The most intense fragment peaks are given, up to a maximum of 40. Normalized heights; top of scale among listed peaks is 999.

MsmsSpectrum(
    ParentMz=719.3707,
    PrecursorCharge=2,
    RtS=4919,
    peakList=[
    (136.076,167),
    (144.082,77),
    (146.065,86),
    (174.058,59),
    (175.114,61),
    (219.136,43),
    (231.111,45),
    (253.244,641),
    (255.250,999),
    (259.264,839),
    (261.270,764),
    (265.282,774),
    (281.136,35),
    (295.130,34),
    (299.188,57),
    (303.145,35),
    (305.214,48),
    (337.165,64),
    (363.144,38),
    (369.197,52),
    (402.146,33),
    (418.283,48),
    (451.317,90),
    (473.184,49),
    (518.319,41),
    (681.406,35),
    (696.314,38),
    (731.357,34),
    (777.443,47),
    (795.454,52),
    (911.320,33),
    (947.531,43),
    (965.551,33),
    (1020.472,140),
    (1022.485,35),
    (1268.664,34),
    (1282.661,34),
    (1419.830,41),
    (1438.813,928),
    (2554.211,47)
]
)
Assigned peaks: y1+ +K(+304.21) = 451.317, y3+ +TE = 681.406, y4+ +N = 795.454, y6+ +GL = 965.551, b1+ +(+42.01)-M = 174.058, b3+ +NN = 402.146, b4+ +A = 473.184, y4-H2O+ = 777.443, y6-H2O+ = 947.531, a1+ = 146.065, tag ion = 305.214
Peptide candidates:
* (+42.01)-MNNAGLNTEK(+304.21) (0.90)
Modifications: acetylation on the N-terminus and a TMTpro tag on K10
Cleavages seen: 6 of 9
Measured neutral mass: 1436.727 Da
Residues whose order the peaks leave open: G5-L6, T8-E9

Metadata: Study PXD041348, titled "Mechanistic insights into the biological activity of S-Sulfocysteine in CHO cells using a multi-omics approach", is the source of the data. Organism(s): Cricetulus griseus. Sample conditions: run type: fraction series; strain: CHO-K1 GS; material: cells; extract: tryptic peptides, high pH reversed-phase fraction; fraction: fraction 2. The sample was digested using trypsin. Acquisition instrument: timsTOF Pro.